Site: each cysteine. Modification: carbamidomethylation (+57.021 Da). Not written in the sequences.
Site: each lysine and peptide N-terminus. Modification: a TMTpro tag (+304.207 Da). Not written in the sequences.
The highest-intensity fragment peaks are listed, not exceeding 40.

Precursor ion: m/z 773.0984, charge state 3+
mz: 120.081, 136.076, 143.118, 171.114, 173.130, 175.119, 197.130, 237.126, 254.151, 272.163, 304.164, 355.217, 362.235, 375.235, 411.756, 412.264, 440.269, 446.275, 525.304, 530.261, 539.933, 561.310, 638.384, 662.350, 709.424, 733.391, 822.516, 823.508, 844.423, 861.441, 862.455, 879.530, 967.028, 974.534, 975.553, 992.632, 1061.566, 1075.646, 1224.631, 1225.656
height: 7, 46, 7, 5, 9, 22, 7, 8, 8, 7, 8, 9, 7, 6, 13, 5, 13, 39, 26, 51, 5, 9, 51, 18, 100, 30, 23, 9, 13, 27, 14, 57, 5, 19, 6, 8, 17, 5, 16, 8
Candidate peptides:
- GYLALGLTYSLQATDASLR (0.99)
PTMs: only the fixed ones
Molecular formula: C98[13C]7H170N24[15N]2O32
Monoisotopic mass: 2316.2650 Da
Error: +3.6 ppm
Explained intensity: 76%
Cleavages seen: 17 of 18
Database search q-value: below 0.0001
Source protein: Tetratricopeptide repeat protein 7B (Ttc7b, E9Q6P5)
Protein positions: 472-490
Organism: Mus musculus
Order not shown by the fragments: S17-L18
Fragment assignments:
709.424 → b4
879.530 → b6
638.384 → b3
136.076 → imm Y
446.275 → y4
733.391 → y7
861.441 → y8
525.304 → b2
822.516 → b5
175.119 → y1
974.534 → y9
662.350 → y6
1061.566 → y10
1224.631 → y11
844.423 → y8-NH3
561.310 → y5
254.151 → int. GLT-H2O
992.632 → b7
362.235 → b1
143.118 → int. LG-CO
272.163 → int. GLT
375.235 → y3
171.114 → int. LG
1075.646 → b8-H2O

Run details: The material is from Mus musculus. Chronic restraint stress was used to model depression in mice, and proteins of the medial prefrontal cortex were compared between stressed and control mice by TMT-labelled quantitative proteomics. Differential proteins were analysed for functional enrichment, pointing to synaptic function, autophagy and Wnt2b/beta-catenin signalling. Experimental condition: material: medial prefrontal cortex. The digestion used trypsin. The mass spectrometer used for acquisition was Orbitrap Fusion Lumos.